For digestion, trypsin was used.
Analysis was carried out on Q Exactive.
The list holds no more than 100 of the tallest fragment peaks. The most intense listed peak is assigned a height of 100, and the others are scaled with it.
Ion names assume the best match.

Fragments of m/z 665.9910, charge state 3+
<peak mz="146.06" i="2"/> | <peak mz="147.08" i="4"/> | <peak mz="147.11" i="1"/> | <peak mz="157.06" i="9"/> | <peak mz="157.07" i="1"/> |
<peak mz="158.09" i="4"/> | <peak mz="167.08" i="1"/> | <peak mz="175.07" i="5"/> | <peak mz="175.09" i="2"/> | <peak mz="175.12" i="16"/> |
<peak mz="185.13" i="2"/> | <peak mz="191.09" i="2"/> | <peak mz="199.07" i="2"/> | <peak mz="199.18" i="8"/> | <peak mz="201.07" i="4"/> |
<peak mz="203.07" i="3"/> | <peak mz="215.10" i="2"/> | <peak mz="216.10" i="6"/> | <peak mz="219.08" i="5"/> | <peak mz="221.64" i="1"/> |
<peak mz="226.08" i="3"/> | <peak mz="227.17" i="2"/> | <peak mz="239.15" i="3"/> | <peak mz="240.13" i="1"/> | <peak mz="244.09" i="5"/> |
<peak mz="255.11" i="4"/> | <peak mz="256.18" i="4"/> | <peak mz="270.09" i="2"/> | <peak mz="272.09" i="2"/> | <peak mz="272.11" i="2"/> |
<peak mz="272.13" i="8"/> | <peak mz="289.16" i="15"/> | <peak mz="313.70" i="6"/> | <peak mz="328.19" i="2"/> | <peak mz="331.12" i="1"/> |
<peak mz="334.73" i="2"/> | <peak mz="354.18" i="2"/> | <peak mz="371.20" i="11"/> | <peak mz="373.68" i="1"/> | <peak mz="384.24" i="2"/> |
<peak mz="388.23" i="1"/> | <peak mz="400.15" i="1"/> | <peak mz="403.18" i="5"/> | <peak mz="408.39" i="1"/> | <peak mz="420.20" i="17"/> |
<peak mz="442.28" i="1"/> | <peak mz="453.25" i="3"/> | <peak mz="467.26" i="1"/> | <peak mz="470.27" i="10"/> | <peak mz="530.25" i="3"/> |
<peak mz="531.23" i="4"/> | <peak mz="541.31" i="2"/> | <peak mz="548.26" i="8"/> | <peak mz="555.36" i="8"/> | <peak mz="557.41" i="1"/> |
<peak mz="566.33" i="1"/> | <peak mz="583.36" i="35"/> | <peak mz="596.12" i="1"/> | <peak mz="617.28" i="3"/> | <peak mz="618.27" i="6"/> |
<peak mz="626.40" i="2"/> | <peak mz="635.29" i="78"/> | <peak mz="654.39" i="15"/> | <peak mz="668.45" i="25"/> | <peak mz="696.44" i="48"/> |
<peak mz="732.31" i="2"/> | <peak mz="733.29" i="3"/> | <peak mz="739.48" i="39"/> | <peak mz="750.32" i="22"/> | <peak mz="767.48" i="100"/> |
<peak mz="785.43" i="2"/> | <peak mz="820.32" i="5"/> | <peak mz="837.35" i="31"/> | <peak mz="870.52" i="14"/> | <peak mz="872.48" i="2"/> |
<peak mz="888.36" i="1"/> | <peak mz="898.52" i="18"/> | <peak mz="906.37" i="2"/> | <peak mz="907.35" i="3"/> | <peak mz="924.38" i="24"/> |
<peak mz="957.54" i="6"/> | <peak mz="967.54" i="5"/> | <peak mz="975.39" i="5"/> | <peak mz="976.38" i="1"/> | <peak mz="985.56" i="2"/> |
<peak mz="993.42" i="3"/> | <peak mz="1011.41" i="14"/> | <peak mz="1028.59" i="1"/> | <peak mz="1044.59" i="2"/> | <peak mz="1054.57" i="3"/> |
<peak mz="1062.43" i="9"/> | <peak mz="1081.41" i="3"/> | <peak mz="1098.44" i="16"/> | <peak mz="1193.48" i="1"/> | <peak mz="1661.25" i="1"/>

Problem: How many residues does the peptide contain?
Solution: A total of 18 residues.

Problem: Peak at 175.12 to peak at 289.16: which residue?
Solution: The gap amounts to 114.04; the matching residue is asparagine (N) at residue mass 114.04.

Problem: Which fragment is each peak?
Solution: y1 +R at 175.12, y2 +N at 289.16, y3 +M at 420.20, y4 +Q at 548.26, y5 +S at 635.29, y6 +D at 750.32, y7 +S at 837.35, y8 +S at 924.38, y9 +S at 1011.41, y10 +S at 1098.44, b2 +VR at 256.18, b3 +D at 371.20, b4 +V at 470.27, b5 +I at 583.36, b6 +L at 696.44, b7 +A at 767.48, b7 2+ at 384.24, b8 +M at 898.52, y1-NH3 at 158.09, y2-NH3 at 272.13, y3-NH3 at 403.18, y4-H2O at 530.25, y4-NH3 at 531.23, y5-H2O at 617.28, y5-NH3 at 618.27, y6-H2O at 732.31, y6-NH3 at 733.29, y7-NH3 at 820.32, y8-H2O at 906.37, y8-NH3 at 907.35, b2-NH3 at 239.15, b3-NH3 at 354.18, b4-NH3 at 453.25, b5-NH3 at 566.33, b9-H2O at 967.54, b10-H2O at 1054.57, a5 at 555.36, a6 at 668.45, a7 at 739.48, a8 at 870.52, SS-CO internal at 147.08, SS-H2O internal at 157.06, SS internal at 175.07, LA internal at 185.13, MS-CO internal at 191.09, IL-CO internal at 199.18, MS-H2O internal at 201.07, SD internal at 203.07, DV internal at 215.10, SQ internal at 216.10, MS internal at 219.08, IL internal at 227.17, DVI internal at 328.19, DSQ internal at 331.12

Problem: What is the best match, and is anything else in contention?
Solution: VRDVILAMSSSSDSQMNR, 98%

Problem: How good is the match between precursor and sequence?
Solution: Theory gives m/z 665.9911; the error is then -0.1 ppm.